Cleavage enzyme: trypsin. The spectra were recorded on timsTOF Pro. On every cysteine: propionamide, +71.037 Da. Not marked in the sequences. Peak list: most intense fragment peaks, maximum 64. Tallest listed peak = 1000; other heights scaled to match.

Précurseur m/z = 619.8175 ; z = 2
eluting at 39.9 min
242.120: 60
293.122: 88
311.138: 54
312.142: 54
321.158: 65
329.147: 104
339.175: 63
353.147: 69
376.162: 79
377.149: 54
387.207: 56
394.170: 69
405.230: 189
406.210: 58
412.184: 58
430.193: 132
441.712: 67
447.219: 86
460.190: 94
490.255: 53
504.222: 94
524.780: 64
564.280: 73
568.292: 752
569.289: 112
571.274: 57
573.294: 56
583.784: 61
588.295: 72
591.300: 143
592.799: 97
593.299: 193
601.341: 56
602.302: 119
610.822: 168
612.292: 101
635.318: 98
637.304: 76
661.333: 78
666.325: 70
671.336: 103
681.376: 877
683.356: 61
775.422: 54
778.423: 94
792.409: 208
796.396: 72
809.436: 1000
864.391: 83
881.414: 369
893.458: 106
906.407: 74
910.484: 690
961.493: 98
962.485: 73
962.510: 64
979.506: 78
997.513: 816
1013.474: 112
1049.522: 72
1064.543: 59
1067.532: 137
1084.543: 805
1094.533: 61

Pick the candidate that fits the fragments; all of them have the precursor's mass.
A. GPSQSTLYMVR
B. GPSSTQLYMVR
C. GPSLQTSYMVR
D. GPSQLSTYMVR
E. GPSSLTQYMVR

Select B (GPSSTQLYMVR). b and y ions that find a matching peak: 7 for A, 11 for B, 6 for C, 6 for D and 8 for E.

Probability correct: 99%
Assignments: 809.436 [y(6)], 681.376 [y(5)], 997.513 [y(8)], 1084.543 [y(9)], 568.292 [y(4)], 910.484 [y(7)], 792.409 [y(6)-NH3], 405.230 [y(3)], 591.300 [y(10)(2+)], 1067.532 [y(9)-NH3], 430.193 [b(5)], 893.458 [y(7)-NH3], 329.147 [b(4)], 671.336 [b(7)], 979.506 [y(8)-H2O], 412.184 [b(5)-H2O], 311.138 [b(4)-H2O], 490.255 [y(8)-H2O(2+)]